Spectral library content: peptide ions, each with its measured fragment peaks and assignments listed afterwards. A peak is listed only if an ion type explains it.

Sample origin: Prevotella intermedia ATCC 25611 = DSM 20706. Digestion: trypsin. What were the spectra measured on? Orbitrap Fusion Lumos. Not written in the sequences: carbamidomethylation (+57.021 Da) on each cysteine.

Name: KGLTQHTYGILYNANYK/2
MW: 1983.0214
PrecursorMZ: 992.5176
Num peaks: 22
129.10 406 y1-H2O+
136.08 696 imm Y
186.09 346 int. NA
310.18 343 y2+
424.22 407 y3+
463.20 393 int. YNAN
493.75 397 b9++
495.25 458 y4+
550.30 565 b10++
606.84 398 b11++
609.30 544 y5+
665.37 436 b6+
766.42 484 b7+
929.48 524 b8+
984.02 672 prec-NH3++
1055.54 579 y9+
1099.59 423 b10+
1212.67 999 b11+
1319.65 837 y11+
1375.73 483 b12+
1456.72 495 y12+
1457.73 512 y12+ 13C
Match confidence: 0.99

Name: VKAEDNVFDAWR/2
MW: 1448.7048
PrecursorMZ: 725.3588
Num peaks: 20
120.08 40 imm F
159.09 60 imm W
175.12 125 y1+
211.14 33 b2-NH3+
228.17 171 b2+
299.21 85 b3+
432.23 301 y3+
543.28 55 b5+
547.26 82 y4+
667.32 49 y11-NH3++
675.82 368 y11++
694.33 267 y5+
756.38 36 b7+
793.40 100 y6+
907.44 236 y7+
1018.48 44 b9+
1022.47 176 y8+
1133.50 54 y9-H2O+
1151.51 353 y9+
1222.55 999 y10+
Match confidence: 0.99

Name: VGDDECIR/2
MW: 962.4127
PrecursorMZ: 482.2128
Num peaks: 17
86.10 45 imm L/I
129.10 168 a2+
157.10 171 b2+
173.05 21 int. GD
175.12 91 y1+
231.06 13 int. DD
272.12 34 b3+
288.20 35 y2+
387.15 17 b4+
448.23 110 y3+
559.26 22 y4-H2O+
577.27 193 y4+
692.30 231 y5+
790.30 10 y6-NH3+
807.33 321 y6+
846.34 44 y7-H2O+
864.35 999 y7+
Match confidence: 0.99